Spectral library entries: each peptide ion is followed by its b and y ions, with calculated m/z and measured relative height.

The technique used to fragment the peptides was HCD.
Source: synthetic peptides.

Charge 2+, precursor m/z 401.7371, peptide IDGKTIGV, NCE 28
MZ:118.086 ab:10 id:y1, MZ:175.108 ab:8 id:y2, MZ:229.118 ab:17 id:b2, MZ:389.239 ab:4 id:y4, MZ:414.235 ab:1 id:b4, MZ:515.282 ab:31 id:b5, MZ:517.334 ab:3 id:y5, MZ:574.356 ab:43 id:y6, MZ:628.366 ab:2 id:b6, MZ:685.388 ab:7 id:b7,
MZ:689.383 ab:100 id:y7

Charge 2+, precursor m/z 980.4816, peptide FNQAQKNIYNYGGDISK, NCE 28
MZ:147.113 ab:25 id:y1, MZ:234.145 ab:60 id:y2, MZ:262.119 ab:34 id:b2, MZ:347.229 ab:42 id:y3, MZ:390.177 ab:48 id:b3, MZ:461.214 ab:37 id:b4, MZ:462.256 ab:16 id:y4, MZ:519.277 ab:14 id:y5, MZ:576.299 ab:75 id:y6, MZ:589.273 ab:44 id:b5,
MZ:739.362 ab:70 id:y7, MZ:831.411 ab:28 id:b7, MZ:849.926 ab:59 id:y15²⁺, MZ:853.405 ab:55 id:y8, MZ:906.947 ab:39 id:y16²⁺, MZ:944.495 ab:37 id:b8, MZ:1016.468 ab:95 id:y9, MZ:1107.558 ab:30 id:b9, MZ:1129.552 ab:43 id:y10, MZ:1221.601 ab:21 id:b10,
MZ:1243.595 ab:81 id:y11, MZ:1371.690 ab:100 id:y12, MZ:1384.664 ab:16 id:b11, MZ:1499.749 ab:48 id:y13, MZ:1570.786 ab:39 id:y14, MZ:1613.734 ab:30 id:b14, MZ:1726.818 ab:15 id:b15

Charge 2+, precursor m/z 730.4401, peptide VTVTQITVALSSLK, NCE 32
MZ:147.113 ab:9 id:y1, MZ:201.123 ab:80 id:b2, MZ:260.197 ab:7 id:y2, MZ:300.192 ab:5 id:b3, MZ:347.229 ab:15 id:y3, MZ:401.239 ab:21 id:b4, MZ:434.261 ab:32 id:y4, MZ:529.298 ab:9 id:b5, MZ:530.324 ab:2 id:y10²⁺, MZ:547.345 ab:22 id:y5,
MZ:580.848 ab:4 id:y11²⁺, MZ:618.382 ab:42 id:y6, MZ:642.382 ab:6 id:b6, MZ:717.451 ab:26 id:y7, MZ:743.430 ab:1 id:b7, MZ:818.498 ab:100 id:y8, MZ:931.582 ab:72 id:y9, MZ:1059.641 ab:36 id:y10, MZ:1160.688 ab:58 id:y11, MZ:1259.757 ab:18 id:y12,
MZ:1360.805 ab:4 id:y13

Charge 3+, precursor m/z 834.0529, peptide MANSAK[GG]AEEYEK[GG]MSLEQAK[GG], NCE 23
MZ:203.085 ab:29 id:b2, MZ:261.156 ab:100 id:y1, MZ:317.128 ab:19 id:b3, MZ:332.193 ab:61 id:y2, MZ:404.160 ab:13 id:b4, MZ:460.251 ab:25 id:y3, MZ:475.197 ab:14 id:b5, MZ:581.798 ab:8 id:y8²⁺, MZ:589.294 ab:31 id:y4, MZ:605.264 ab:7 id:b10²⁺,
MZ:646.319 ab:10 id:y9²⁺, MZ:702.378 ab:23 id:y5, MZ:717.335 ab:25 id:b6, MZ:727.851 ab:15 id:y10²⁺, MZ:788.372 ab:18 id:b7, MZ:789.410 ab:56 id:y6, MZ:792.372 ab:6 id:y11²⁺, MZ:856.374 ab:21 id:b13²⁺, MZ:856.893 ab:31 id:y12²⁺, MZ:892.412 ab:31 id:y13²⁺,
MZ:899.890 ab:12 id:b14²⁺, MZ:917.415 ab:15 id:b8, MZ:920.451 ab:44 id:y7, MZ:956.432 ab:27 id:b15²⁺, MZ:1013.481 ab:39 id:y14²⁺, MZ:1020.954 ab:30 id:b16²⁺, MZ:1046.457 ab:26 id:b9, MZ:1049.000 ab:34 id:y15²⁺, MZ:1084.983 ab:32 id:b17²⁺, MZ:1092.516 ab:51 id:y16²⁺,
MZ:1120.502 ab:53 id:b18²⁺, MZ:1149.537 ab:54 id:y17²⁺, MZ:1162.589 ab:23 id:y8, MZ:1185.056 ab:21 id:y18²⁺, MZ:1209.521 ab:11 id:b10, MZ:1291.631 ab:6 id:y9, MZ:1338.563 ab:18 id:b11

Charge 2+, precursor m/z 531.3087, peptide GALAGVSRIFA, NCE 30
MZ:129.066 ab:2 id:b2, MZ:237.123 ab:13 id:y2, MZ:242.150 ab:52 id:b3, MZ:313.187 ab:13 id:b4, MZ:346.708 ab:1 id:y6²⁺, MZ:356.709 ab:9 id:b8²⁺, MZ:370.208 ab:5 id:b5, MZ:410.737 ab:3 id:y8²⁺, MZ:467.279 ab:2 id:y9²⁺, MZ:469.277 ab:2 id:b6,
MZ:506.309 ab:5 id:y4, MZ:593.341 ab:37 id:y5, MZ:692.409 ab:17 id:y6, MZ:712.410 ab:8 id:b8, MZ:749.430 ab:100 id:y7, MZ:820.468 ab:71 id:y8, MZ:825.494 ab:16 id:b9, MZ:933.552 ab:2 id:y9